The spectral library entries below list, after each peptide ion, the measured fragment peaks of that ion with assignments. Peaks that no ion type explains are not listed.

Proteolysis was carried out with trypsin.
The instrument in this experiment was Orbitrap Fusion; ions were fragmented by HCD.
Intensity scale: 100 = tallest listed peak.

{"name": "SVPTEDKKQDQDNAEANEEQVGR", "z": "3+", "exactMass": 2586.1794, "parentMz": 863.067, "x": [187.107, 199.107, 232.139, 244.091, 310.138, 328.149, 331.209, 443.177, 459.268, 571.271, 588.308, 717.350, 768.676, 801.031, 814.371, 831.393, 834.374, 842.869, 843.376, 857.056, 857.395, 885.415, 902.431, 907.396, 915.909, 971.443, 979.962, 1013.474, 1014.452, 1028.958, 1031.473, 1037.473, 1085.476, 1092.993, 1102.005, 1102.505, 1128.541, 1144.010, 1152.528, 1153.023, 1192.541, 1201.051, 1216.554, 1314.562, 1331.577, 1442.615, 1459.635, 1574.678, 1702.730, 1830.815], "rel": [14, 8, 12, 2, 4, 5, 7, 13, 10, 8, 15, 13, 3, 100, 4, 36, 4, 3, 7, 3, 6, 3, 55, 4, 6, 4, 17, 4, 3, 2, 43, 10, 5, 3, 6, 31, 3, 6, 10, 17, 19, 69, 24, 2, 9, 3, 7, 4, 4, 3], "ann": ["b2", "internal PT", "y2", "internal QD", "internal PTE-18", "internal PTE", "y3", "internal PTED", "y4", "internal PTEDK", "y5", "y6", "y20^3+", "y21^3+", "y7-17", "y7", "b15-18^2+", "y15-18^2+", "b15^2+", "prec-18^3+", "prec-17^3+", "y8-17", "y8", "y16-17^2+", "y16^2+", "y17-17^2+", "y17^2+", "y9-18", "y9-17", "y18-17^2+", "y9", "y18^2+", "y10-17", "y19-18^2+", "y19^2+", "y10", "b10", "y20-17^2+", "y20^2+", "y20^2+ iso1", "y21-17^2+", "y21^2+", "y11", "y12-17", "y12", "y13-17", "y13", "y14", "y15", "y16"]}
Conf.: confident

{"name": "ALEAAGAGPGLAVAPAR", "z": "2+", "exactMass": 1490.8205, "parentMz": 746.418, "x": [155.082, 157.134, 169.098, 173.092, 175.120, 185.129, 200.104, 201.088, 212.104, 226.119, 243.134, 254.114, 268.166, 271.141, 272.123, 314.172, 339.203, 343.210, 357.214, 385.209, 414.247, 426.258, 428.251, 454.771, 456.245, 485.272, 513.267, 513.315, 556.310, 584.303, 584.354, 623.314, 641.321, 697.436, 754.458, 777.387, 851.512, 908.534, 979.580, 1036.593, 1107.630, 1178.667, 1307.709], "rel": [2, 25, 2, 3, 10, 30, 5, 8, 2, 3, 7, 2, 2, 4, 5, 21, 3, 19, 2, 13, 20, 4, 3, 2, 3, 4, 8, 8, 2, 3, 19, 3, 3, 5, 5, 2, 64, 97, 28, 100, 43, 25, 9], "ann": ["internal GP", "a2", "internal AP", "internal EA-28", "y1", "b2", "internal AAG", "internal EA", "internal GPG", "internal AGP", "internal LE", "internal EAA-18", "internal PGL", "internal AAGA", "internal EAA", "b3", "internal PGLA", "y3", "a4", "b4", "y4", "y9^2+", "a5", "y10^2+", "b5", "a6", "b6", "y5", "a7", "b7", "y6", "b8-18", "b8", "y7", "y8", "b10-18", "y9", "y10", "y11", "y12", "y13", "y14", "y15"]}
Conf.: confident

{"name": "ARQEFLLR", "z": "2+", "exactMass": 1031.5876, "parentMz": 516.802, "x": [112.087, 120.081, 158.093, 175.120, 211.120, 228.148, 271.177, 288.204, 485.249, 548.358, 632.321, 677.396, 745.405, 805.460], "rel": [4, 100, 8, 36, 7, 3, 5, 6, 3, 4, 3, 4, 5, 4], "ann": ["R-17 immonium", "F immonium", "y1-17", "y1", "b2-17", "b2", "y2-17", "y2", "b4", "y4", "b5", "y5", "b6", "y6"]}
Conf.: confident